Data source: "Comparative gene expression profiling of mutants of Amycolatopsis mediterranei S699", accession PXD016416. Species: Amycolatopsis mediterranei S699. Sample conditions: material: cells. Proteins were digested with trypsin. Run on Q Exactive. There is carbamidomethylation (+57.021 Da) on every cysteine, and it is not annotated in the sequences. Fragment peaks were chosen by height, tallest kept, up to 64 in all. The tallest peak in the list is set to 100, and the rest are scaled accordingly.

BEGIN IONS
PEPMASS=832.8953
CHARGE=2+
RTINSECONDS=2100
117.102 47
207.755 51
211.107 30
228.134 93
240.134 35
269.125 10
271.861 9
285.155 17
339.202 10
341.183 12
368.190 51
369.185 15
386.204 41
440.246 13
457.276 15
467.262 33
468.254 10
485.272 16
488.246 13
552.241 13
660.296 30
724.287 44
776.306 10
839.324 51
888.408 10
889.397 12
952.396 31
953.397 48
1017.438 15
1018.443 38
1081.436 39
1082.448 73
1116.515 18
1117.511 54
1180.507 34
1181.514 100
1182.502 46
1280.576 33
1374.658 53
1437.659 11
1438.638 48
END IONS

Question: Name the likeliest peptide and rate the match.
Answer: VQGTVVELDGDEM[Oxidation]TR
Estimated probability: 99%

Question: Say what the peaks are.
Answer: b2 = 228.134; b4-H2O = 368.190; y7 = 839.324; y6 = 724.287; b4 = 386.204; y9 = 1081.436; y10 = 1180.507; b5-H2O = 467.262; y8 = 952.396; y6-CH4SO = 660.296; b2-NH3 = 211.107; y10-CH4SO = 1116.515; b3 = 285.155; b5 = 485.272; a5 = 457.276; y9-CH4SO = 1017.438; y4 = 552.241; y4-CH4SO = 488.246; y13 = 1437.659; y8-CH4SO = 888.408; b5-NH3 = 468.254

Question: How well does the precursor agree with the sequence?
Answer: A theoretical m/z of 832.8934 puts the error at +2.2 ppm.

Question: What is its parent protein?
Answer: Isocitrate dehydrogenase [NADP] (RAM_04255, A0A9R0U699), residues 6 to 20.

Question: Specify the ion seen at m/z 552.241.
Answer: m/z 552.241, ion y4, the last 4 residues (EMTR), charge 1+.